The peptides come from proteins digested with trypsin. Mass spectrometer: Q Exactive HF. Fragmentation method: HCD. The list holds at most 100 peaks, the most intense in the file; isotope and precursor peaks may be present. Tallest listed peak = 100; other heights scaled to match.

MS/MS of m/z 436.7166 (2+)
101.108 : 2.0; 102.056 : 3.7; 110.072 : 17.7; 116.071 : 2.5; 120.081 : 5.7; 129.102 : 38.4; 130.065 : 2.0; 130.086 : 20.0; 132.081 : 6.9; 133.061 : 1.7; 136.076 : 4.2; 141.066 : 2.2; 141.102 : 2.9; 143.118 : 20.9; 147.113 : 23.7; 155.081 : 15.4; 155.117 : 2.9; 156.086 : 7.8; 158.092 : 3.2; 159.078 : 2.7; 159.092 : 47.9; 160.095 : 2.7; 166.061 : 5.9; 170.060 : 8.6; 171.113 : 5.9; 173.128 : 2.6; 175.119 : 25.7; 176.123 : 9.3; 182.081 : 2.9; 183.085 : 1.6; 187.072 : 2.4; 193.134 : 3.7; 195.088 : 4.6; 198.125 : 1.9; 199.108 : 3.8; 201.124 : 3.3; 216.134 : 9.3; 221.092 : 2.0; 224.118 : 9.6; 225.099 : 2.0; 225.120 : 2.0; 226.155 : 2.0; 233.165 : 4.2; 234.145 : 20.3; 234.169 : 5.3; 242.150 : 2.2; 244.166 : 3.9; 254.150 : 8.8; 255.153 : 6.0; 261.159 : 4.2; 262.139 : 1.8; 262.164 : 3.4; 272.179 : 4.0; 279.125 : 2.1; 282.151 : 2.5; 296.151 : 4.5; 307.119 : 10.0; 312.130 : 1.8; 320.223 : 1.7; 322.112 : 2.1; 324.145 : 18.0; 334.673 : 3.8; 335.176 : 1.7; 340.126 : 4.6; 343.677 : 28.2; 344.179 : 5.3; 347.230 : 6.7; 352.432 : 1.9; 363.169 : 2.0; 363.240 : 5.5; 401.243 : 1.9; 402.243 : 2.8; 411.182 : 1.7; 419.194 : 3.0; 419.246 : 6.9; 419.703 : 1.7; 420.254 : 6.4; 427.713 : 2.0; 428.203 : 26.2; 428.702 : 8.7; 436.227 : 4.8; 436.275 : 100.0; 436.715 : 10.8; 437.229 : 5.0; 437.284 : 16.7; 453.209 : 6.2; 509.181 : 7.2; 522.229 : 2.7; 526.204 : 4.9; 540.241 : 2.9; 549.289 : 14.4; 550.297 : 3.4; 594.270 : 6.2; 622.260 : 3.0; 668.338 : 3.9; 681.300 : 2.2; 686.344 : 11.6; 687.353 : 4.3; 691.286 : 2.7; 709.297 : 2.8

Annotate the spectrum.
147.113: y1 +K, 234.145: y2 +S, 347.230: y3 +I, 549.289: y5 +SD, 686.344: y6 +H, 343.677: y6^2, 324.145: b2 +WH, 411.182: b3 +S, 526.204: b4 +D, 129.102: y1-H2O, 130.086: y1-NH3, 216.134: y2-H2O, 668.338: y6-H2O, 334.673: y6-H2O^2, 296.151: a2, 427.713: parent-H2O^2, 428.203: parent-NH3^2, 436.715: parent^2, 173.128: IS-CO internal, 201.124: IS internal, 225.099: HS internal, 322.112: HSD-H2O internal, 340.126: HSD internal, 453.209: HSDI internal, 101.108: imm. K, 110.072: imm. H, 159.092: imm. W, 160.095: imm. W isotope, 335.176: y6-H2O^2 isotope, 344.179: y6^2 isotope, 428.702: parent-NH3^2 isotope, 550.297: y5 isotope, 687.353: y6 isotope

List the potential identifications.
WHSDISK
Certainty: confident
Alternatives: nothing close

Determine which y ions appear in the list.
y1, y2, y3, y5 and y6.